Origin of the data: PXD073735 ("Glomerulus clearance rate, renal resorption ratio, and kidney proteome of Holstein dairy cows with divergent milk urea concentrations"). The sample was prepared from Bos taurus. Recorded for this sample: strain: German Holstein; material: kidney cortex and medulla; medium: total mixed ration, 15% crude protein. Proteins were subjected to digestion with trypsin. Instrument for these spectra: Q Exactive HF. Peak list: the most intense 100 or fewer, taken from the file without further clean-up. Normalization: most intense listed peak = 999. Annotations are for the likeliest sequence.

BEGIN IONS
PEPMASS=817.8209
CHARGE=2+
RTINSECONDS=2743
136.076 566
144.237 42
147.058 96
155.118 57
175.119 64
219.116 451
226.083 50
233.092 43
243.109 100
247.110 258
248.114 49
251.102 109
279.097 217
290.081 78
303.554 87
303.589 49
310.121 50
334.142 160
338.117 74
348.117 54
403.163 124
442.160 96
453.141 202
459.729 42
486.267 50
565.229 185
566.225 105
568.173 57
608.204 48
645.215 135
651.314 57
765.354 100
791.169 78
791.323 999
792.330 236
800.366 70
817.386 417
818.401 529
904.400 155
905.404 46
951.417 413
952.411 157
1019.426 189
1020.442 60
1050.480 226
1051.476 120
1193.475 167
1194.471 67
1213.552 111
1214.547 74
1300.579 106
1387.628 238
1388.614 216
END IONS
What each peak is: 791.323 is y6; 136.076 is Imm-Y; 792.330 is y6 isotope; 279.097 is b2; 453.141 is int(DYC(pam)); 1019.426 is y8; 565.229 is y4; 1193.475 is y9; 904.400 is y7; 645.215 is int(PEC(pam)ED); 403.163 is int(C(pam)DI); 251.102 is a2; 566.225 is int(YC(pam)DI); 442.160 is b3; 1194.471 is y9 isotope; 568.173 is int(DYC(pam)D); 905.404 is y7 isotope
Proposed sequence: YDYC(pam)DIPEC(pam)EDK (prob. 99%)
Molecular formula: C69H99N15O27S2
Precursor mass error: -0.2 ppm
Share of listed intensity explained: 43%
Bonds covered: 6 of 11
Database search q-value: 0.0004
Protein: Plasminogen (PLG, P06868)
Likely co-fragmented peptide: M(ox)VSSYVGENAEFER, charge 2, m/z 817.36; its peaks: 175.119 is y1; 247.110 is b2; 334.142 is b3; 765.354 is y6; 951.417 is y8; 1050.480 is y9; 1213.552 is y10; 1300.579 is y11